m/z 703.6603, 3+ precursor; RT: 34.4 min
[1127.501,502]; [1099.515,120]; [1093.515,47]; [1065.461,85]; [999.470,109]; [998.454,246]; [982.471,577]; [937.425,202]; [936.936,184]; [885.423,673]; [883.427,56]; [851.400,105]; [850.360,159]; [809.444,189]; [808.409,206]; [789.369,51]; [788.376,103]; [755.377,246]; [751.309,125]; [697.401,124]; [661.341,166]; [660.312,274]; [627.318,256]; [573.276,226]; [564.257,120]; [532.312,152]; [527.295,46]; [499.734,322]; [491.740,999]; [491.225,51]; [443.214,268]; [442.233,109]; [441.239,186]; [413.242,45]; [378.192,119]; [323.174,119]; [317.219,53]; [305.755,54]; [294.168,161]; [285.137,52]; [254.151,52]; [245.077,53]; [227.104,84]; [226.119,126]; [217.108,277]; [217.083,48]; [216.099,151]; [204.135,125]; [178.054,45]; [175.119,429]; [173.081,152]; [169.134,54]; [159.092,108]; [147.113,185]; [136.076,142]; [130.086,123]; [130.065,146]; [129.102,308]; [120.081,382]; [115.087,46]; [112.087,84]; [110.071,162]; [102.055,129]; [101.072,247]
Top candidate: RHFWQQDEPPQSPWDR
How sure: confident
Modifications: none
Precursor mass error: -1.0 ppm
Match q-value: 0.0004
Protein match: Apolipoprotein A-I (APOA1, P02647)
Protein positions: 19-34
Observed mass: 2107.959 Da
Termini: one end was not made by the enzyme
Ions assigned: y1 at 175.119; y4 at 573.276; y5 at 660.312; y6 at 788.376; y7 at 885.423; y7++ at 443.214; y8 at 982.471; y8++ at 491.740; b2 at 294.168; b3 at 441.239; b4 at 627.318; b5 at 755.377; b5++ at 378.192; b6 at 883.427; b7 at 998.454; b7++ at 499.734; b8 at 1127.501; b8++ at 564.257; y9-H2O at 1093.515; b7-NH3++ at 491.225; a3 at 413.242; a8 at 1099.515; internal QS at 216.099; internal DE-CO at 217.083; internal PQ at 226.119; internal EP at 227.104; internal DE at 245.077; internal HF at 285.137; internal PPQ at 323.174; immonium Q at 101.072; immonium E at 102.055; immonium H at 110.071; immonium R-NH3 at 112.087; immonium F at 120.081; immonium W at 159.092

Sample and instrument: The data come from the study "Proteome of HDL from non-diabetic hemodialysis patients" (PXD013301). The specimen is from Homo sapiens. Proteins were digested with trypsin. Measurements were performed with Q Exactive as the instrument.